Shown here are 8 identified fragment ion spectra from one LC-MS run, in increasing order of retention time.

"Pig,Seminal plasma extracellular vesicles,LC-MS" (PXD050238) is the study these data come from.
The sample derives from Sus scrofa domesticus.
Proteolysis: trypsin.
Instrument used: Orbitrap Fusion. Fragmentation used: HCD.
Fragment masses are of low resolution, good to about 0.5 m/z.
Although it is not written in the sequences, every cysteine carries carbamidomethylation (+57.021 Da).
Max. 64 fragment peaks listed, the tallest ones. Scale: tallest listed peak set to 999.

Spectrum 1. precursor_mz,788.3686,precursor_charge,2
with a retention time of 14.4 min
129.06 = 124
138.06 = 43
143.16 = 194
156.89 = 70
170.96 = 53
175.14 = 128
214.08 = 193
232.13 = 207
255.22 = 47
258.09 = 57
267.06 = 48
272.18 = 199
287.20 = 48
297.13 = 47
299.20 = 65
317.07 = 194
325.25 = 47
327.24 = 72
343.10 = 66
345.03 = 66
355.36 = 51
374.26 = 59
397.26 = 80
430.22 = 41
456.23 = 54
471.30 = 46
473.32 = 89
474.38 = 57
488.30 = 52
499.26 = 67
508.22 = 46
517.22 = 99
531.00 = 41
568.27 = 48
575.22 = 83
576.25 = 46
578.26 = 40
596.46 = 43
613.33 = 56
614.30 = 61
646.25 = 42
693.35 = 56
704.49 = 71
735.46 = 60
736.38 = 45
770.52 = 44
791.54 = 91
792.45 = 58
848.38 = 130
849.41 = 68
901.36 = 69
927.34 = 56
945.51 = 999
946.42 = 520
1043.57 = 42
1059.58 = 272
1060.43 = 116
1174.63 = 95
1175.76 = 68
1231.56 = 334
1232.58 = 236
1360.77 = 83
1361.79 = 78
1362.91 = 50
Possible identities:
1. SSGIGDNPGSETTTPR, probability 99%
Mods: none; Theoretical neutral mass: 1574.7172 Da; Taxon: Sus scrofa; Neutral mass: 1574.723 Da; Residues whose order the peaks leave open: S1-G3, P15-R16
What each peak is: {"b2 or y1": 175.14, "b3-H2O": 214.08, "b3": 232.13, "y2-NH3": 255.22, "y2": 272.18, "a4": 317.07, "b4-H2O": 327.24, "a5": 374.26, "y4-H2O": 456.23, "y9++": 473.32, "b6-H2O": 499.26, "b6": 517.22, "y5": 575.22, "b7-H2O": 613.33, "b7-NH3": 614.30, "y6": 704.49, "y7": 791.54, "y7 isotope": 792.45, "y8": 848.38, "y8 isotope": 849.41, "y9": 945.51, "y9 isotope": 946.42, "y10": 1059.58, "y10 isotope": 1060.43, "y11": 1174.63, "y11 isotope": 1175.76, "y12": 1231.56, "y12 isotope": 1232.58}

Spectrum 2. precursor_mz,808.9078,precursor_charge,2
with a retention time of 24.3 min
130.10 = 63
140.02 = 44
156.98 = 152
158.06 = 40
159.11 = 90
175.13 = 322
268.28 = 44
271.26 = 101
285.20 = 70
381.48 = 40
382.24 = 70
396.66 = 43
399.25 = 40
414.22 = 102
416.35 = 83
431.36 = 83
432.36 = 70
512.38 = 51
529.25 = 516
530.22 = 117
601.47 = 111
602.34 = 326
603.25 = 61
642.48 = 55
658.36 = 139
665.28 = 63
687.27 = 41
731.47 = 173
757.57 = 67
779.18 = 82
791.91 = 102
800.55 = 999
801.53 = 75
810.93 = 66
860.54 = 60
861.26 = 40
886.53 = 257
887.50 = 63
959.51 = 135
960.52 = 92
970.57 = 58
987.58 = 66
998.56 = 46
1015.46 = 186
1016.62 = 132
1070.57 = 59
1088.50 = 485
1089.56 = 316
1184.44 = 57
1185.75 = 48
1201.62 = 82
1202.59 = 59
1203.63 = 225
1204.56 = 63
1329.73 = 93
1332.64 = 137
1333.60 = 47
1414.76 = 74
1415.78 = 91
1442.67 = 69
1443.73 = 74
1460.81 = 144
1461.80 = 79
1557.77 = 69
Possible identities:
1. RKEDEVEEWQLR, probability 99%
Mods: none; Theoretical neutral mass: 1615.7954 Da; Neutral mass: 1615.801 Da; Residues whose order the peaks leave open: none
What each peak is: {"imm W": 159.11, "y1": 175.13, "b2-NH3": 268.28, "y2-NH3": 271.26, "b2": 285.20, "y3-NH3": 399.25, "b3": 414.22, "y3": 416.35, "b4-NH3": 512.38, "b4": 529.25, "b4 isotope": 530.22, "b9++": 601.47, "y4": 602.34, "y4 isotope": 603.25, "b5": 658.36, "y5": 731.47, "b6": 757.57, "y6": 860.54, "b7": 886.53, "b7 isotope": 887.50, "y7": 959.51, "y7 isotope": 960.52, "a8": 987.58, "b8-NH3": 998.56, "b8": 1015.46, "b8 isotope": 1016.62, "y8-H2O": 1070.57, "y8": 1088.50, "y8 isotope": 1089.56, "b9-NH3": 1184.44, "b9": 1201.62, "b9 isotope": 1202.59, "y9": 1203.63, "y9 isotope": 1204.56, "b10": 1329.73, "y10": 1332.64, "y10 isotope": 1333.60, "a11": 1414.76, "y11-NH3": 1443.73, "y11": 1460.81, "y11 isotope": 1461.80}

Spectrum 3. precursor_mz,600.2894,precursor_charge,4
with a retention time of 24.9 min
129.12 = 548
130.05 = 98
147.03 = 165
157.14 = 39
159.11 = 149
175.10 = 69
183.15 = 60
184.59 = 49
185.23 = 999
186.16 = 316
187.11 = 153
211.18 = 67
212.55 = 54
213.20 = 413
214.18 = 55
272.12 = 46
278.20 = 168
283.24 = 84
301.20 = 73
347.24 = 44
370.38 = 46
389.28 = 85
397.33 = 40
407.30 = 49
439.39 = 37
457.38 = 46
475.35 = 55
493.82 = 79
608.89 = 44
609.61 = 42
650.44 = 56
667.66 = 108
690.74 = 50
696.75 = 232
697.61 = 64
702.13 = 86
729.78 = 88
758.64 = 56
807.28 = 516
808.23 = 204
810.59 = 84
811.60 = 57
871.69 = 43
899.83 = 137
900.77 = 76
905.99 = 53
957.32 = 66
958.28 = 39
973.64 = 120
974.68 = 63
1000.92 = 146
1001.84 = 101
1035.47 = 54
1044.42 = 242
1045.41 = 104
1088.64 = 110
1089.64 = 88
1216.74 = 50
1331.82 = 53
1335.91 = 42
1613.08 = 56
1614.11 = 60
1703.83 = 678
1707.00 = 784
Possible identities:
1. VLVSSDGKPLADKDYCNEEMK, probability 99%
Mods: only the fixed ones; Theoretical neutral mass: 2397.1192 Da; Taxon: Sus scrofa; Neutral mass: 2397.128 Da; Residues whose order the peaks leave open: V1-L2, G7-K8, P9-L10, A11-D12, N17-E18
What each peak is: {"y1-H2O": 129.12, "y1": 147.03, "a2": 185.23, "b2": 213.20, "y2": 278.20, "y3-H2O": 389.28, "y3": 407.30, "y9++": 608.89, "y5": 650.44, "y17+++": 667.66, "y18+++": 696.75, "y11++": 702.13, "y19+++": 729.78, "y13++": 807.28, "y6": 810.59, "y15++": 899.83, "y16++": 957.32, "y7": 973.64, "y7 isotope": 974.68, "y17++": 1000.92, "y18++": 1044.42, "y8": 1088.64, "y8 isotope": 1089.64, "y9": 1216.74}

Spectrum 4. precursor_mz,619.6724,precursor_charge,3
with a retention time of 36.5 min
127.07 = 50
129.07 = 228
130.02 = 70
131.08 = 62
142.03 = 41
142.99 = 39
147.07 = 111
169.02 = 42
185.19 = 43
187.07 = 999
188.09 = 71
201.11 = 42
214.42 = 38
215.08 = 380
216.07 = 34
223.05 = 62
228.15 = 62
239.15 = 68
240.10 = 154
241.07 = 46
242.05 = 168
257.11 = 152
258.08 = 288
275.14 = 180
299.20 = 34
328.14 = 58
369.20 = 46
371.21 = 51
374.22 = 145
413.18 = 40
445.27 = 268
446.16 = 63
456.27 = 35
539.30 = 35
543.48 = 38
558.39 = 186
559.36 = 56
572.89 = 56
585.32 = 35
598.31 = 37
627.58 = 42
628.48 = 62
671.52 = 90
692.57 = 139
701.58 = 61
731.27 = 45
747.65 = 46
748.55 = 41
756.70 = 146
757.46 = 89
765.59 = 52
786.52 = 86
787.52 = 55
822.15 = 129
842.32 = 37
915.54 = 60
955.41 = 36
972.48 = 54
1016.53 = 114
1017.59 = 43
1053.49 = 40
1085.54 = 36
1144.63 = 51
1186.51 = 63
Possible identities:
1. DVLQEQKTEDIIAVQK, probability 99%
Mods: none; Theoretical neutral mass: 1855.9891 Da; Neutral mass: 1855.995 Da; Residues whose order the peaks leave open: D1-V2
What each peak is: {"y1-H2O": 129.07, "y1": 147.07, "a2": 187.07, "b2": 215.08, "y2-H2O": 257.11, "y2-NH3": 258.08, "y2": 275.14, "b3": 328.14, "y3": 374.22, "y4": 445.27, "y4 isotope": 446.16, "b4": 456.27, "y5": 558.39, "y5 isotope": 559.36, "y10++": 572.89, "b5": 585.32, "y6": 671.52, "y12-H2O++": 692.57, "y12++": 701.58, "y13++": 765.59, "y7": 786.52, "y7 isotope": 787.52, "y14++": 822.15, "y8": 915.54, "y9": 1016.53, "y9 isotope": 1017.59, "b9-H2O": 1053.49, "y10": 1144.63, "b10": 1186.51}

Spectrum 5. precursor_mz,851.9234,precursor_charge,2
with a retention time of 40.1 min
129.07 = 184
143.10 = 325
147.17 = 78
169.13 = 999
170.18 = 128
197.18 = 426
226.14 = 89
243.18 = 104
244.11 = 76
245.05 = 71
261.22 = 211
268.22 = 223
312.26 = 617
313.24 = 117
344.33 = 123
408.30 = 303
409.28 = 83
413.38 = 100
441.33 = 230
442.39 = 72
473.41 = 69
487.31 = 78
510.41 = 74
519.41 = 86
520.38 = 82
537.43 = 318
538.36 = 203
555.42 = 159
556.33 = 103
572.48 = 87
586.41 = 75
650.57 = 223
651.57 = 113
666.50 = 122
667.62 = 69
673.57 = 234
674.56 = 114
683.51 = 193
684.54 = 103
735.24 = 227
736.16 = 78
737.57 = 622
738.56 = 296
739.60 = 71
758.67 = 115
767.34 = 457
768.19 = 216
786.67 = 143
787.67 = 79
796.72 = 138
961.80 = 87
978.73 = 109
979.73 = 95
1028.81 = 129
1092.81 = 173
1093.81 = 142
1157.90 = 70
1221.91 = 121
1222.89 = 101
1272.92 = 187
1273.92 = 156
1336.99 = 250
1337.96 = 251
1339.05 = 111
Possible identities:
1. GLPVDENQLSLEM(ox)NK, probability 99%
Mods: oxidation on M13; Theoretical neutral mass: 1701.8244 Da; Neutral mass: 1701.832 Da; Residues whose order the peaks leave open: G1-L2, Q8-L9
What each peak is: {"a2": 143.10, "y1": 147.17, "y2-H2O": 243.18, "y2": 261.22, "b3": 268.22, "y3": 408.30, "y3 isotope": 409.28, "y4-H2O": 519.41, "y4": 537.43, "y5": 650.57, "y5 isotope": 651.57, "y6": 737.57, "y6 isotope": 738.56, "y13++": 767.34, "y8": 978.73, "y9": 1092.81, "y9 isotope": 1093.81, "y10": 1221.91, "y10 isotope": 1222.89, "y11": 1336.99, "y11 isotope": 1337.96}

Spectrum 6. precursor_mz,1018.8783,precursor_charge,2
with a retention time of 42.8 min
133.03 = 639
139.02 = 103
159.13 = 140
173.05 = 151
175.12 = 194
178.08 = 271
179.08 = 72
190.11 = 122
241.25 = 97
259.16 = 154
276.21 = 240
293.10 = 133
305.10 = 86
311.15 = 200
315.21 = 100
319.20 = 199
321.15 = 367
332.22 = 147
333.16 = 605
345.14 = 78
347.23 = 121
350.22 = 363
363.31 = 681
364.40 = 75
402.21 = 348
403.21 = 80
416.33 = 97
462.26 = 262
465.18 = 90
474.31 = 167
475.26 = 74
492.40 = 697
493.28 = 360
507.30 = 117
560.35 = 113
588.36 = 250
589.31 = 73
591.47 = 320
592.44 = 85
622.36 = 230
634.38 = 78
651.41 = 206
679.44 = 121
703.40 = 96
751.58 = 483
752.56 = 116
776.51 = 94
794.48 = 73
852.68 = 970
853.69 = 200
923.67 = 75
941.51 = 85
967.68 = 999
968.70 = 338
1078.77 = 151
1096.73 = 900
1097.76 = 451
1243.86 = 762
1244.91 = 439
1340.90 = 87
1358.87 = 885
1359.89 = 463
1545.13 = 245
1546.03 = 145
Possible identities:
1. GDCCWDFEDTCVESTR, probability 99%
Mods: only the fixed ones; Theoretical neutral mass: 2035.7346 Da; Neutral mass: 2035.742 Da; Residues whose order the peaks leave open: G1-D2, C4-W5
What each peak is: {"imm W": 159.13, "b2": 173.05, "y1": 175.12, "y2": 276.21, "a3": 305.10, "b3-H2O": 315.21, "b3": 333.16, "y3-H2O": 345.14, "y3": 363.31, "y3 isotope": 364.40, "a4": 465.18, "y4-H2O": 474.31, "y4": 492.40, "y5": 591.47, "y5 isotope": 592.44, "y10++": 622.36, "a5": 651.41, "b5": 679.44, "y6": 751.58, "y6 isotope": 752.56, "b6-H2O": 776.51, "b6": 794.48, "y7": 852.68, "y7 isotope": 853.69, "b7-H2O": 923.67, "b7": 941.51, "y8": 967.68, "y8 isotope": 968.70, "y9": 1096.73, "y9 isotope": 1097.76, "y10": 1243.86, "y10 isotope": 1244.91, "y11": 1358.87, "y11 isotope": 1359.89}

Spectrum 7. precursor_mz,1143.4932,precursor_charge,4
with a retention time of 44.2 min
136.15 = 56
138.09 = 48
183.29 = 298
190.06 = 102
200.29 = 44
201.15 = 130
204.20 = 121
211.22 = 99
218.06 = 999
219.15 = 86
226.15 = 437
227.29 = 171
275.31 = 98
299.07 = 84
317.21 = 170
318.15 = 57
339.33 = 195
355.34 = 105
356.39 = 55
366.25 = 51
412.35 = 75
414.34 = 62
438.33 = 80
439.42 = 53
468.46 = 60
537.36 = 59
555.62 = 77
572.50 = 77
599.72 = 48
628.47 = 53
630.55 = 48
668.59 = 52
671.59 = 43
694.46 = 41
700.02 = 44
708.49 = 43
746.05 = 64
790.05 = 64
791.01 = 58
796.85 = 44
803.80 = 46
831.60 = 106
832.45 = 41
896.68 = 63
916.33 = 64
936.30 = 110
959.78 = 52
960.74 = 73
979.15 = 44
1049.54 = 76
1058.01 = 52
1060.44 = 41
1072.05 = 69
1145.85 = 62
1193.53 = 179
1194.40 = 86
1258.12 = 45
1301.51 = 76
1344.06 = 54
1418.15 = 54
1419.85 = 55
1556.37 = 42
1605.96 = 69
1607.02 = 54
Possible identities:
1. GCVPIQECGCYHNGVYYEPEQTVLIDNCQQQCVCHAGK, probability 90%
Mods: only the fixed ones; Theoretical neutral mass: 4569.9327 Da; Neutral mass: 4569.944 Da; Residues whose order the peaks leave open: G1-C2, I5-E18, P19-Q31, C32-V33, G37-K38
What each peak is: {"imm Y": 136.15, "a2": 190.06, "b2-NH3": 201.15, "y2": 204.20, "b2": 218.06, "y3": 275.31, "b3-H2O": 299.07, "b3": 317.21, "y4": 412.35, "b4": 414.34, "y5": 572.50, "y7": 831.60, "y7 isotope": 832.45, "y20++": 1193.53}

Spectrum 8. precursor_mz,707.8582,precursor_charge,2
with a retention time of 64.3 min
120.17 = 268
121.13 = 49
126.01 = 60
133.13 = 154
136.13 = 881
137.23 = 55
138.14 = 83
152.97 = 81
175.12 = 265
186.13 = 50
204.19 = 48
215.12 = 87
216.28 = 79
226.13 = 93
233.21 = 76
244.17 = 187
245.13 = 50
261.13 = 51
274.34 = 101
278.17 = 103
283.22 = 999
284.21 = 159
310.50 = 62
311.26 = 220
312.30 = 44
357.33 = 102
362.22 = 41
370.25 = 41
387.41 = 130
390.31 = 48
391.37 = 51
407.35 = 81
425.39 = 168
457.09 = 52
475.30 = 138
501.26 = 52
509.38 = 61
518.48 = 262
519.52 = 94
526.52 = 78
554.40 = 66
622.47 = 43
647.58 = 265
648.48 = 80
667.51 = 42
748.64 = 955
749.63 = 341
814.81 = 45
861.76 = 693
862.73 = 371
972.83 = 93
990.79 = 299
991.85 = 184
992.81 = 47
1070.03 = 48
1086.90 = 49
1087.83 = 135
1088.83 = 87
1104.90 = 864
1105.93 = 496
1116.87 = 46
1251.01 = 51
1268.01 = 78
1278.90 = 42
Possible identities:
1. FYNELTEMLVR, probability 99%
Mods: none; Theoretical neutral mass: 1413.6962 Da; Neutral mass: 1413.702 Da; Residues whose order the peaks leave open: none
What each peak is: {"imm Y": 136.13, "y1": 175.12, "y2": 274.34, "a2": 283.22, "b2": 311.26, "y3": 387.41, "b3-H2O": 407.35, "b3": 425.39, "y4": 518.48, "y4 isotope": 519.52, "a4": 526.52, "b4": 554.40, "y5": 647.58, "y5 isotope": 648.48, "b5": 667.51, "y6": 748.64, "y6 isotope": 749.63, "y7": 861.76, "y7 isotope": 862.73, "y8-H2O": 972.83, "y8": 990.79, "y8 isotope": 991.85, "y9-H2O": 1086.90, "y9-NH3": 1087.83, "y9-NH3 isotope": 1088.83, "y9": 1104.90, "y9 isotope": 1105.93, "y10": 1268.01}